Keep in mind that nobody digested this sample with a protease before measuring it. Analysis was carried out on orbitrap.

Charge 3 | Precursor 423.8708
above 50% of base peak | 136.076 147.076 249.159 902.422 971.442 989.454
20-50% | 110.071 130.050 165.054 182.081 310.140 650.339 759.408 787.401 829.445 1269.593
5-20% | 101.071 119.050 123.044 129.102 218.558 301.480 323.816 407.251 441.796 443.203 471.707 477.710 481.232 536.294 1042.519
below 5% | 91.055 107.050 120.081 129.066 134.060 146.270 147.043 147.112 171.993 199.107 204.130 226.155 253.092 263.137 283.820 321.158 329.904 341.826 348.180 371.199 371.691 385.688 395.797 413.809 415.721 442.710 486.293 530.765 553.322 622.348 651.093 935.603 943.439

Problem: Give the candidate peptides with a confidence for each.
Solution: RIHENHDSVY [0.99]

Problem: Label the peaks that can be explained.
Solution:
m/z 182.08: y1
m/z 407.25: b3
m/z 204.13: b3 2+
m/z 536.29: b4
m/z 650.34: b5
m/z 787.40: b6
m/z 902.42: b7
m/z 989.45: b8
m/z 263.14: y2-H2O
m/z 385.69: b6-NH3 2+
m/z 442.71: b7-H2O 2+
m/z 443.20: b7-NH3 2+
m/z 971.44: b8-H2O
m/z 1269.59: parent
m/z 253.09: internal-HD
m/z 110.07: Imm-H
m/z 136.08: Imm-Y